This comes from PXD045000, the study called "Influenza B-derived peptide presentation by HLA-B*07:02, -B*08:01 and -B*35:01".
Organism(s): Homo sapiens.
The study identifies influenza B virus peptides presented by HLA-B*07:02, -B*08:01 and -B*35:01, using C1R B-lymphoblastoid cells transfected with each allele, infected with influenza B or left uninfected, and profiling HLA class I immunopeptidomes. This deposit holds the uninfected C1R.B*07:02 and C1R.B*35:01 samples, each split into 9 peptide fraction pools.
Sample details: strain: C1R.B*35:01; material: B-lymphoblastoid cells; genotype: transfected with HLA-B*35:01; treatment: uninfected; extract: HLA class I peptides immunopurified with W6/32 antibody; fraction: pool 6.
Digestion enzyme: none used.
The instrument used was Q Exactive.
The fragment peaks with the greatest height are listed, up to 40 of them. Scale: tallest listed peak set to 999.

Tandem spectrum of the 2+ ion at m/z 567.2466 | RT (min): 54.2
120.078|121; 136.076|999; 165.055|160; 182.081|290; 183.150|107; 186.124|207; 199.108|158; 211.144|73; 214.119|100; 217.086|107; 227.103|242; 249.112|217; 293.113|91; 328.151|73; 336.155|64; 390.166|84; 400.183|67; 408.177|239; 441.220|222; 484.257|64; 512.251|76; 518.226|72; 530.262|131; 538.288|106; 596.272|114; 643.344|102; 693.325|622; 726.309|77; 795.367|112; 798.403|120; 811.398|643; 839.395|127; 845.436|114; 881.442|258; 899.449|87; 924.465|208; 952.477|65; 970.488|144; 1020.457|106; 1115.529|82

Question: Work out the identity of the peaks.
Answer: 182.081 -> y1 +Y; 408.177 -> y3 +PE; 214.119 -> b2 +NV; 400.183 -> b4 +AD; 726.309 -> b6 +YY; 293.113 -> y2-H2O; 390.166 -> y3-H2O; 186.124 -> a2; 136.076 -> immonium Y

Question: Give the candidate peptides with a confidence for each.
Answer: NVADYYPEY, 99%

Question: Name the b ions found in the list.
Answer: b2, b4 and b6.